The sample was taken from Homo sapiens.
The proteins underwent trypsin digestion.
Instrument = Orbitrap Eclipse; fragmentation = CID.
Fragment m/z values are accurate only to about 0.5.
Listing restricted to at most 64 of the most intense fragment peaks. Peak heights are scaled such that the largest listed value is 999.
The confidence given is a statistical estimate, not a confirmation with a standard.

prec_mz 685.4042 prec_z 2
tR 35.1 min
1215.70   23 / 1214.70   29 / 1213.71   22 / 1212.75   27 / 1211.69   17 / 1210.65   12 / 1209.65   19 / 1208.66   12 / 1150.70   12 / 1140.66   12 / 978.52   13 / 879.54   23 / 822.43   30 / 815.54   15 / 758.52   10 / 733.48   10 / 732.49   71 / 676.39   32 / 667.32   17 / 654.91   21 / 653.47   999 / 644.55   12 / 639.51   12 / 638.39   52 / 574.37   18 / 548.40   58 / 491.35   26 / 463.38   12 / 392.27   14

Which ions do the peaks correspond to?
y4	732.49
y2	548.40
b3	638.39
p-H2O^2	676.39
b5	822.43
b2	491.35
y5	879.54
b1	392.27
b3+i	639.51
a2	463.38
y4+i	733.48

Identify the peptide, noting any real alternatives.
1. [TMTpro]-SVM[Oxidation]PSPK[TMTpro]	0.99

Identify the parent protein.
Tubulin beta-6 chain (TUBB6, Q9BUF5), residues 168 to 174; it is shared, with other genes numbering 3.

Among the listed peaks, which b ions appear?
b1, b2, b3 and b5.

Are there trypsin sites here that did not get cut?
Count: 0.

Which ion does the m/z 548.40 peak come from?
m/z 548.40: y2, the last 2 residues (PK), charge 1+.